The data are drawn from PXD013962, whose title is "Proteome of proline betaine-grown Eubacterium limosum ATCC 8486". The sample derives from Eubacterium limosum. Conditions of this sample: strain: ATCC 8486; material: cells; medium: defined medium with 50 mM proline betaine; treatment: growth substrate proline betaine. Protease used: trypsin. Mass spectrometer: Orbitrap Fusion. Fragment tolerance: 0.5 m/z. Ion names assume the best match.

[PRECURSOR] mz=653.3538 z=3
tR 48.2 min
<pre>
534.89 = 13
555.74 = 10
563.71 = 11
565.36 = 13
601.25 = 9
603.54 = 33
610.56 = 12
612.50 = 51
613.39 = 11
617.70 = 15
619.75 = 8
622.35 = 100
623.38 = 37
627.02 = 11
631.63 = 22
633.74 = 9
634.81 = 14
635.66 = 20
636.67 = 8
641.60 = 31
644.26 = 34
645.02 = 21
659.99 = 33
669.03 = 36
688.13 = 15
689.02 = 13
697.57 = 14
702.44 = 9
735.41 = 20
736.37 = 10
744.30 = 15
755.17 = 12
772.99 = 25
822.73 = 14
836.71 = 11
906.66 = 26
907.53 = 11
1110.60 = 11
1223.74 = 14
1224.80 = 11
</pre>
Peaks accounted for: 565.36 [y5] | 622.35 [y6] | 735.41 [y7] | 836.71 [y15++] | 1110.60 [b10] | 555.74 [b10++] | 1223.74 [b11] | 612.50 [b11++] | 669.03 [b12++] | 697.57 [b13++] | 755.17 [b14++] | 906.66 [b17++] | 603.54 [b11-H2O++] | 659.99 [b12-H2O++] | 623.38 [y6 isotope] | 736.37 [y7 isotope] | 1224.80 [b11 isotope]
Leading candidate: GQTPEEILEIILGDFGVK
ID confidence: probable
Competing matches: none
PTMs: none
Formula: C89H144N20O29
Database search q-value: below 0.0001
Observed mass: 1957.040 Da
Order not fixed by the main ion series: G1-T3, P4-I10, F15-V17